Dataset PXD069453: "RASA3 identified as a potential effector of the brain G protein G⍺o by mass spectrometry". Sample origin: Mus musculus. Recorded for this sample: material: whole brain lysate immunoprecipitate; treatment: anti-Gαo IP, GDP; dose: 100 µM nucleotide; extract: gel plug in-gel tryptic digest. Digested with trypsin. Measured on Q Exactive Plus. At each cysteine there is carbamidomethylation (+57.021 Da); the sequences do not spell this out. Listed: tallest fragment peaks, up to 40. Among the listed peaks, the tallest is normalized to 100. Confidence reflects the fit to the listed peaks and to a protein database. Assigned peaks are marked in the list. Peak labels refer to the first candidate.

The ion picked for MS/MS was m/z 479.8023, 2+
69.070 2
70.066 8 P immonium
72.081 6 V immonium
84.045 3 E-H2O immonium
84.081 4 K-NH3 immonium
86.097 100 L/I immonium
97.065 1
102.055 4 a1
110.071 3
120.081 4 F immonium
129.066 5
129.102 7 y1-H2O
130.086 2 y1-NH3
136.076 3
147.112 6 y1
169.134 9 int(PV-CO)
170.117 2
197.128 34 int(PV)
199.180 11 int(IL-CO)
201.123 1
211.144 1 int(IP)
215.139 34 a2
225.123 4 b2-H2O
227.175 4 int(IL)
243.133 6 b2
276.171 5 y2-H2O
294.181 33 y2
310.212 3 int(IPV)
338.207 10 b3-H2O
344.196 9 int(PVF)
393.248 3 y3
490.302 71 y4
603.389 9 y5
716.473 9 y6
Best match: EILIPVFK (0.99)
Modified residues: none; Formula: C48H79N9O11; Monoisotopic mass: 957.5899 Da; Precursor error: +0.1 ppm; Matched intensity: 96%; Backbone bonds with an ion: 6 of 7; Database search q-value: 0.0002; From protein: ATP-citrate synthase (Acly, Q91V92); Location: 537-544; Organism: Mus musculus; Observed mass: 957.590 Da; Order taken from the database: E1-I2